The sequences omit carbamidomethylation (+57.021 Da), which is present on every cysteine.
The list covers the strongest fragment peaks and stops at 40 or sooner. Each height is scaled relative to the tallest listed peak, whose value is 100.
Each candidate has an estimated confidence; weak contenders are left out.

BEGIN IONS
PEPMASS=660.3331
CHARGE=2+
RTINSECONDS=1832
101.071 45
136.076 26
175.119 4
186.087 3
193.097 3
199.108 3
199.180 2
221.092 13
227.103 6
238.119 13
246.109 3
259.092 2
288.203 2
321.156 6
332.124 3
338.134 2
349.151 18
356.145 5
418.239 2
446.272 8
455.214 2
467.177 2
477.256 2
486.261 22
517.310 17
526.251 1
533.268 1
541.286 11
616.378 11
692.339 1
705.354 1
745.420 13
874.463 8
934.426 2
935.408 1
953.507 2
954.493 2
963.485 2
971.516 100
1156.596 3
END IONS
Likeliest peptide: YGQPEEVAGTIR, 0.99
Chemical formula: C57H90N16O20 | Matched intensity: 91% | Backbone bonds with an ion: 10 of 11 | Protein match: 3-oxoacyl-[acyl-carrier-protein] reductase (fabG, P73574) | Location: 211-222 | Protein's organism: Synechocystis sp. | Measured neutral mass: 1318.652 Da | Order not shown by the fragments: G9-T10
Explained peaks: 101.071 imm Q | 136.076 imm Y | 175.119 y1 | 186.087 int GQ | 193.097 a2 | 199.108 int PE-CO | 221.092 b2 | 227.103 int PE | 259.092 int EE | 288.203 y2 | 321.156 a3 | 332.124 b3-NH3 | 338.134 int PEE-H2O | 349.151 b3 | 356.145 int PEE | 446.272 y4 | 455.214 int PEEV | 477.256 y9-H2O²⁺ | 486.261 y9²⁺ | 517.310 y5 | 526.251 int PEEVA | 541.286 y10-H2O²⁺ | 616.378 y6 | 745.420 y7 | 874.463 y8 | 953.507 y9-H2O | 954.493 y9-NH3 | 971.516 y9 | 1156.596 y11

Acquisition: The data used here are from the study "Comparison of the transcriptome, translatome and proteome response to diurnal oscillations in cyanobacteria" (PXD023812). This sample is of Synechocystis sp. PCC 6803 substr. GT-I origin. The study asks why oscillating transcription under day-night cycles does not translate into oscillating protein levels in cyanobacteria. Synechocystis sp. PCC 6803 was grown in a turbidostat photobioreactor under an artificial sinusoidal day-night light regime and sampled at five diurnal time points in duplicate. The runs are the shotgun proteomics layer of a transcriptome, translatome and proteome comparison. Sample details: strain: PCC 6803 substrain GT-I; material: cells; medium: BG-11; setting: turbidostat photobioreactor, artificial day-night light regime, 7% CO2. Proteolysis was carried out with trypsin. Precursors were fragmented using HCD; instrument: Q Exactive HF.